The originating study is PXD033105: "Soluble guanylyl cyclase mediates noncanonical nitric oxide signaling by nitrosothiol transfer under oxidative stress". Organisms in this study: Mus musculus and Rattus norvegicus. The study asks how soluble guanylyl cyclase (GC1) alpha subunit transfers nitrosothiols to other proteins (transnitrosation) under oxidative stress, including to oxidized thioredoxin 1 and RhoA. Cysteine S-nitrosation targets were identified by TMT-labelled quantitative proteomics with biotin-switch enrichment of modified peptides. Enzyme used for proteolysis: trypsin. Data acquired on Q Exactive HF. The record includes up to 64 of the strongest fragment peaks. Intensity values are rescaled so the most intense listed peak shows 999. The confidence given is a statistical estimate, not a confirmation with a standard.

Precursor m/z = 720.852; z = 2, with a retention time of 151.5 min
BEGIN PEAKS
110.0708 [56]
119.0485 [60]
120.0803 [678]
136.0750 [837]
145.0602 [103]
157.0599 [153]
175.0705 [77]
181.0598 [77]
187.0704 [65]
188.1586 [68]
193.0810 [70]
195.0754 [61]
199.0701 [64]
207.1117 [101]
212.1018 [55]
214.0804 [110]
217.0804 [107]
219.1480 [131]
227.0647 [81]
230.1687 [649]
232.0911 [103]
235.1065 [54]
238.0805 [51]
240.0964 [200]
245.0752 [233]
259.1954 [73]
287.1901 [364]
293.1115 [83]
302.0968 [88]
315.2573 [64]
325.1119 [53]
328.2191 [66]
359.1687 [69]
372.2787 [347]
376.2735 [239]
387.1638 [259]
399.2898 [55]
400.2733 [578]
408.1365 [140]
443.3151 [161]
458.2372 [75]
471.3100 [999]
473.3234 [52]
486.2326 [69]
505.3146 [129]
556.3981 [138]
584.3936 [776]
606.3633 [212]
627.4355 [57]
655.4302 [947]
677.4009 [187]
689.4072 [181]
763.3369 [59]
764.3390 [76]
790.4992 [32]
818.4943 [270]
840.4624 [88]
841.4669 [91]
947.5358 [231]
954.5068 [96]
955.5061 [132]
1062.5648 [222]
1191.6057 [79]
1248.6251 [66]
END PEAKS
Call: [TMT6plex]-GIAIAYEDEGSS
Match confidence: very strong, 99%
Modifications: a TMT 6/10/11-plex tag on the N-terminus; Formula: C59[13C]4H98N13[15N]O24; Backbone bonds with an ion: 10 of 11; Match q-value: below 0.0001; Order not shown by the fragments: none
Peak labels:
BEGIN PEAKS
110.0708 [56] <?>
119.0485 [60] <?>
120.0803 [678] <?>
136.0750 [837] <Y immonium>
145.0602 [103] <internal GS>
157.0599 [153] <?>
175.0705 [77] <y2-H2O>
181.0598 [77] <?>
187.0704 [65] <internal EG>
188.1586 [68] <?>
193.0810 [70] <y2>
195.0754 [61] <?>
199.0701 [64] <?>
207.1117 [101] <internal AY-CO>
212.1018 [55] <?>
214.0804 [110] <?>
217.0804 [107] <internal ED-CO>
219.1480 [131] <?>
227.0647 [81] <internal ED-H2O>
230.1687 [649] <intact tag>
232.0911 [103] <y3-H2O>
235.1065 [54] <internal AY>
238.0805 [51] <?>
240.0964 [200] <?>
245.0752 [233] <internal ED>
259.1954 [73] <a1>
287.1901 [364] <b1>
293.1115 [83] <internal YE>
302.0968 [88] <internal DEG>
315.2573 [64] <?>
325.1119 [53] <?>
328.2191 [66] <?>
359.1687 [69] <?>
372.2787 [347] <a2>
376.2735 [239] <?>
387.1638 [259] <?>
399.2898 [55] <?>
400.2733 [578] <b2>
408.1365 [140] <internal YED>
443.3151 [161] <a3>
458.2372 [75] <?>
471.3100 [999] <b3>
473.3234 [52] <?>
486.2326 [69] <?>
505.3146 [129] <?>
556.3981 [138] <a4>
584.3936 [776] <b4>
606.3633 [212] <?>
627.4355 [57] <a5>
655.4302 [947] <b5>
677.4009 [187] <?>
689.4072 [181] <?>
763.3369 [59] <?>
764.3390 [76] <?>
790.4992 [32] <a6>
818.4943 [270] <b6>
840.4624 [88] <?>
841.4669 [91] <?>
947.5358 [231] <b7>
954.5068 [96] <?>
955.5061 [132] <?>
1062.5648 [222] <b8>
1191.6057 [79] <b9>
1248.6251 [66] <b10>
END PEAKS